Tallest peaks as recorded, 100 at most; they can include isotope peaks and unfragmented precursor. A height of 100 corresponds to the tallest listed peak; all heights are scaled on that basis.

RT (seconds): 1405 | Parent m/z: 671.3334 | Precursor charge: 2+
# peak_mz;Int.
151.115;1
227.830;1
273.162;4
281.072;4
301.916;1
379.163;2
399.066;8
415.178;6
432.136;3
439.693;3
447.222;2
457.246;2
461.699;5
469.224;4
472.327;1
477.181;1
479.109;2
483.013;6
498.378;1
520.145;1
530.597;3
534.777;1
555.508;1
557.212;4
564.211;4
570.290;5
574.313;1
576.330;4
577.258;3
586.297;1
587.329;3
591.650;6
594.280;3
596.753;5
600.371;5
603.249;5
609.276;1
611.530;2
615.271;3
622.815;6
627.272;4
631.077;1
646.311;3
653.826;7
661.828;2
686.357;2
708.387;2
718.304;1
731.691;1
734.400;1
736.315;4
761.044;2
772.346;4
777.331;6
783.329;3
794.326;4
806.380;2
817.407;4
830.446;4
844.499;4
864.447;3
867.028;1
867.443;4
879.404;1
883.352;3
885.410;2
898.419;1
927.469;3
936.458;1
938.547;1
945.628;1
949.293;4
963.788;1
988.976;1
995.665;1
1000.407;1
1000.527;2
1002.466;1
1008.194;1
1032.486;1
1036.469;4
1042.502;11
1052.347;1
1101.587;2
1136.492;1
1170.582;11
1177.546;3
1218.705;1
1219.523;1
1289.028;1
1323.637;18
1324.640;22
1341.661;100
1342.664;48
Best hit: (+42.01)-EKDLEDLFYK (40%)
Measured neutral mass: 1340.652 Da
Fragment annotation: 457.25 is y(3), 927.47 is y(7), 1042.50 is y(8), 1170.58 is y(9), 415.18 is b(3), 772.35 is b(6), 885.41 is b(7), 1032.49 is b(8), 1177.55 is b(9)-H2O

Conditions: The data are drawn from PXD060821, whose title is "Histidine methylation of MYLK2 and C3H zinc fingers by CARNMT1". Organisms in this study: Caenorhabditis elegans and Homo sapiens. The sample: strain: Flp-In T-REx 293 (HEK293-derived). Proteins were digested with trypsin. Data were collected on timsTOF Pro.